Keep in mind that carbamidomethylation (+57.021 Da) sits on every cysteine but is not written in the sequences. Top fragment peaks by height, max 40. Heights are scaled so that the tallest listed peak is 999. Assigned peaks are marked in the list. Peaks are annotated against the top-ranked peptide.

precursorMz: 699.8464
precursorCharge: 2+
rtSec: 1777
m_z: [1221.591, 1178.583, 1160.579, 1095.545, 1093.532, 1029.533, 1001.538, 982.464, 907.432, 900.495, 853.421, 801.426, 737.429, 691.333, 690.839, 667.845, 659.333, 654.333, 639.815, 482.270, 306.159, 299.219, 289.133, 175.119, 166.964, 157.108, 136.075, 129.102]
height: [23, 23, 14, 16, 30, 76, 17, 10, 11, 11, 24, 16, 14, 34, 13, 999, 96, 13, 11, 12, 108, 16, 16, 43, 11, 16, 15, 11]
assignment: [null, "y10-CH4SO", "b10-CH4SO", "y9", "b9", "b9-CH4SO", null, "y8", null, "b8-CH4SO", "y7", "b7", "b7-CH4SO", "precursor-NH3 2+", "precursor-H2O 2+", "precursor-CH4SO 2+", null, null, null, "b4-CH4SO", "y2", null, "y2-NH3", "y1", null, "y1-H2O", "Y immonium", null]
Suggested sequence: RM[Oxidation]IEGVVYEMR
ID confidence: 99%
Elemental formula: C59H99N17O18S2 | Calculated mass: 1397.6795 Da | Precursor mass error: -0.9 ppm | Backbone bonds with an ion: 6 of 10 | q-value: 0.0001 | Measured neutral mass: 1397.678 Da

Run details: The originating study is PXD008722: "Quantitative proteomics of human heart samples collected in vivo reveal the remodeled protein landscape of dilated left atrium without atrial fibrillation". Origin (species): Homo sapiens. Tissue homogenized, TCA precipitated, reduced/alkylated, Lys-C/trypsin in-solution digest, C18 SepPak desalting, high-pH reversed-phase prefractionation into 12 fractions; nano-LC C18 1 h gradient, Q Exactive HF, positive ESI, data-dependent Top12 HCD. Experimental condition: material: right atrium biopsy; clinical group: mitral valve regurgitation; fraction: 2. The peptides result from digestion with trypsin. Fragmentation | HCD.